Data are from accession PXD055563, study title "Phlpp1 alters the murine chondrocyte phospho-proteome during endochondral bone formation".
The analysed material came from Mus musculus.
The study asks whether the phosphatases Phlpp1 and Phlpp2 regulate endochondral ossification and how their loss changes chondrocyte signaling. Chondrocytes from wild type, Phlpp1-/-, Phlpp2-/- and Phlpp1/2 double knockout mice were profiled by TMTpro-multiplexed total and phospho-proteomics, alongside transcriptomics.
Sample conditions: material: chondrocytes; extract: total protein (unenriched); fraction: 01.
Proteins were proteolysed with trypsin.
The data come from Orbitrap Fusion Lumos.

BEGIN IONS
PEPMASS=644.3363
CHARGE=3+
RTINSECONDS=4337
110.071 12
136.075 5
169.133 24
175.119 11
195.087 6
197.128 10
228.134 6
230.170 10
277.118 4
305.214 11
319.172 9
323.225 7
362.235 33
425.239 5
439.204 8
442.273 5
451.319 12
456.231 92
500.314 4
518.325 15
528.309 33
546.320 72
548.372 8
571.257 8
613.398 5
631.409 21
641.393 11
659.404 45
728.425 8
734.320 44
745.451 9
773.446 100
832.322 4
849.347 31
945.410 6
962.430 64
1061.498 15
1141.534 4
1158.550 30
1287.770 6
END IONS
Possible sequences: {"[TMTpro]-GPSLNPVLDYDHGSR": "secure, 99%"}
Calculated monoisotopic mass: 1929.9869 Da
Mass error: +0.1 ppm
Intensity explained: 92%
Bond coverage: 12 of 14
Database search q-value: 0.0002
Neutral mass: 1929.987 Da
Residues the ladder does not order: P2-S3, G13-S14
Annotated peaks: 175.12 (y1); 319.17 (y3); 456.23 (y4); 571.26 (y5); 734.32 (y6); 849.35 (y7); 962.43 (y8); 1061.50 (y9); 1158.55 (y10); 362.24 (b1); 546.32 (b3); 659.40 (b4); 773.45 (b5); 439.20 (y4-17); 832.32 (y7-17); 945.41 (y8-17); 1141.53 (y10-17); 528.31 (b3-18); 641.39 (b4-18); 518.33 (a3); 631.41 (a4); 745.45 (a5); 169.13 (int. PV-28); 195.09 (int. HG); 197.13 (int. PV); 228.13 (int. LN); 425.24 (int. PVLD); 110.07 (Imm-H); 136.08 (Imm-Y); 305.21 (cleaved tag)